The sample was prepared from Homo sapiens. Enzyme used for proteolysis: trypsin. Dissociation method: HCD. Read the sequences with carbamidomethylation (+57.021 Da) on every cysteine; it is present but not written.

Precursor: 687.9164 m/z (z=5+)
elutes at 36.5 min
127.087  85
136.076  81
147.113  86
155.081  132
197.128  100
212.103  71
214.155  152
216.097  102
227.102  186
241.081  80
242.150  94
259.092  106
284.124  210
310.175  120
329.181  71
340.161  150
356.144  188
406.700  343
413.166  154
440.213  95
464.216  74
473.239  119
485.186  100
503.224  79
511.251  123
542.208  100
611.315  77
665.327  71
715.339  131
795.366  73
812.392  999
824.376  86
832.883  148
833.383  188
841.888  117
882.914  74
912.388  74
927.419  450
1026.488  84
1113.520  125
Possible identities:
- QLSQATAAATNHTTDNGVGPEEESVDPNQYYK (0.90)
Mods: none; Formula: C144H219N41O57; Mass error: -1.2 ppm; Explained intensity: 93%; Species: Homo sapiens; Observed mass: 3434.546 Da
Matched peaks:
127.087  85 GP-CO internal
136.076  81 immonium Y
147.113  86 y1
155.081  132 GP internal
197.128  100 none
212.103  71 PN internal
214.155  152 a2
216.097  102 SQ internal
227.102  186 PE internal
241.081  80 EE-H2O internal
242.150  94 b2
259.092  106 EE internal
284.124  210 GPE internal
310.175  120 y2
329.181  71 b3
340.161  150 HTT internal
356.144  188 PEE internal
406.700  343 y6^2
413.166  154 GPEE internal
440.213  95 b4-NH3
464.216  74 y7^2
473.239  119 y3
485.186  100 PEEE internal
503.224  79 PNQY internal
511.251  123 b5-NH3
542.208  100 none
611.315  77 b6-H2O
665.327  71 none
715.339  131 y5
795.366  73 y6-NH3
812.392  999 y6
824.376  86 none
832.883  148 b17-H2O^2
833.383  188 b17-NH3^2
841.888  117 b17^2
882.914  74 b18-NH3^2
912.388  74 none
927.419  450 y7
1026.488  84 y8
1113.520  125 y9